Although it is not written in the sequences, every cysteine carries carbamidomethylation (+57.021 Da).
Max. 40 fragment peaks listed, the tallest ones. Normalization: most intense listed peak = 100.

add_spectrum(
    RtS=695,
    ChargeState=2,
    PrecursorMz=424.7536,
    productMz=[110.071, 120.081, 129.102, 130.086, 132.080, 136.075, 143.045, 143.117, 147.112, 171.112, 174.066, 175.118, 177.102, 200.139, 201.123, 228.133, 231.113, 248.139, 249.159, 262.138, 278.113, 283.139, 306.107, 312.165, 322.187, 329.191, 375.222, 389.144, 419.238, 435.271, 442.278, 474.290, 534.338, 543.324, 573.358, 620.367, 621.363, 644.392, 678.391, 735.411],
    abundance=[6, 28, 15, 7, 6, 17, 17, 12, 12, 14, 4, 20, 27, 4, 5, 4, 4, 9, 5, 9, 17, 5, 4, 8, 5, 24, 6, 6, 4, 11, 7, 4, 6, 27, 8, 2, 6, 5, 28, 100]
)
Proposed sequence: IGGSVLFR (high, 99%)
Chemical formula: C39H65N11O10 | Calculated mass: 847.4916 Da | Matched intensity: 46% | Bond coverage: 7 of 7 | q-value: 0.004 | Protein match: Extracellular superoxide dismutase [Cu-Zn] 2 (sodB, Q54RN1) | Residues: 227-234 | Peptide ends: one end was not made by the enzyme
Fragment matches: 120.08 is Imm-F; 143.12 is a2; 171.11 is b2; 175.12 is y1; 200.14 is a3; 228.13 is b3; 322.19 is y2; 435.27 is y3; 534.34 is y4; 678.39 is y6; 735.41 is y7

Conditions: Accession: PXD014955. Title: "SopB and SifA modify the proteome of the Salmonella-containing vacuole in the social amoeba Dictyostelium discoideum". Species in the dataset: Dictyostelium discoideum and Salmonella enterica subsp. enterica serovar Typhimurium str. 14028S. Sample conditions: fraction: gel slice 6. Proteins were subjected to digestion with trypsin. Setup: Q Exactive, HCD.